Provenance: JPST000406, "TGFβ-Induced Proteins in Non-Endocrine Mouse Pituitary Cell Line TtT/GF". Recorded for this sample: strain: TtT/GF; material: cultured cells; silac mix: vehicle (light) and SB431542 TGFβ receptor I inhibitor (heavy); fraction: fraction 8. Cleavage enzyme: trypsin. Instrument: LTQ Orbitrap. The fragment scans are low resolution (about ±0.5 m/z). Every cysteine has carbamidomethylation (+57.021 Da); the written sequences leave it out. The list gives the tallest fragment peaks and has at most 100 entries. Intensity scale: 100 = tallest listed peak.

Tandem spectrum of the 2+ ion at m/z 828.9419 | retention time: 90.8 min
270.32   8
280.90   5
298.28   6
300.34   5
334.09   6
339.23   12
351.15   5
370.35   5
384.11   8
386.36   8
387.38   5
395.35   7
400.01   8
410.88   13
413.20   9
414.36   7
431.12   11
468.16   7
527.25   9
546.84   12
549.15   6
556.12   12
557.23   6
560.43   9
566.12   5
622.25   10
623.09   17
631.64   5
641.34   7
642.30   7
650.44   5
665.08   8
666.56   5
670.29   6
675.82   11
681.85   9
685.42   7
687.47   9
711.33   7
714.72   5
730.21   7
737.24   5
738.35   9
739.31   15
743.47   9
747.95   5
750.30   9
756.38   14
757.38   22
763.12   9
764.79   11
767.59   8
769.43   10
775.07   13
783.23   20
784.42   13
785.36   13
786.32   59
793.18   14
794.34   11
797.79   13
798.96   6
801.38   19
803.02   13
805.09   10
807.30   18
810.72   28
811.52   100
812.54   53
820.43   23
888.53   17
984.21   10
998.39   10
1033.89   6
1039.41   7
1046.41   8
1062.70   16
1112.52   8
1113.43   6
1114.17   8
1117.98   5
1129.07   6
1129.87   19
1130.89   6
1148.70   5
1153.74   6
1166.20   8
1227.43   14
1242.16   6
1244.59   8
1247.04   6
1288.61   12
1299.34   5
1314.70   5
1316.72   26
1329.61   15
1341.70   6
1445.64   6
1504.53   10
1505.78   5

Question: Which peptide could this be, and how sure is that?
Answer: NNVSLLQSCIDLFK[Label:13C(6)]
Conf.: 99%

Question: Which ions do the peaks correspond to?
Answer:
y3 +LFK[Label:13C(6)] 413.20
y6 +CID 801.38
y7 +S 888.53
y10++ +LLQ 622.25
y11 +S 1329.61
b7 769.43
b11 1244.59
y3-H2O 395.35
b10-NH3 or y9-NH3 1112.52
y9 or b10 1129.87

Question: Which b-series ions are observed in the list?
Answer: b7 and b11.